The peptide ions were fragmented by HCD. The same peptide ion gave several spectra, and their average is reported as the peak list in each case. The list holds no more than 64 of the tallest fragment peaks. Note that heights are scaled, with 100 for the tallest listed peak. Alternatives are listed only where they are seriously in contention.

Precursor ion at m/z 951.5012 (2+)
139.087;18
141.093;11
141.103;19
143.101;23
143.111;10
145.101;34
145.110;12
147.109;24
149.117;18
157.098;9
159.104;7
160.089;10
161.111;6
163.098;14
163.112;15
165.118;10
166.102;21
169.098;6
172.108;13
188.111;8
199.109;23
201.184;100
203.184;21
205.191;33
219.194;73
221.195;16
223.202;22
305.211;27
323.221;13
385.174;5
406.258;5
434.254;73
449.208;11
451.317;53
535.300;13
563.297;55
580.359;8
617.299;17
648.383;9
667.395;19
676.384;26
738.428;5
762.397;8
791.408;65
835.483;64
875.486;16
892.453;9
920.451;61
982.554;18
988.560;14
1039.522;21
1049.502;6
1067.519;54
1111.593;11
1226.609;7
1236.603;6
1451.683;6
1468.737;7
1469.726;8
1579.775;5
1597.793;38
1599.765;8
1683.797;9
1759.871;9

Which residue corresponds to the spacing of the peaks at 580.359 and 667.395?
A residue mass of 87.032, that of serine (S), matches the observed gap of 87.036.

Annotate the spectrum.
y1 = 451.32; y2 = 580.36; y3 = 667.40; y4 = 738.43; y5 = 835.48; y6 = 982.55; y7 = 1111.59; y8 = 1226.61; y10 = 1468.74; b1 = 434.25; b2 = 563.30; b3 = 676.38; b4 = 791.41; b5 = 920.45; b6 = 1067.52; b10 = 1451.68; b6-H2O = 1049.50; a1 = 406.26; a2 = 535.30; a3 = 648.38; a5 = 892.45; a6 = 1039.52; internal PA-CO = 141.10; internal PA = 169.10; internal PASE = 385.17; intact tag = 305.21; y10 iso1 = 1469.73

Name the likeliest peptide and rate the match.
[iTRAQ8plex]-EELDEFPASEK[iTRAQ8plex]
Reliability: almost certain
Also possible: nothing close

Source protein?
NAD-dependent dihydropyrimidine dehydrogenase subunit PreT (preT, P76440), residues 286 to 296.

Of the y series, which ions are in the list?
y1, y2, y3, y4, y5, y6, y7, y8 and y10.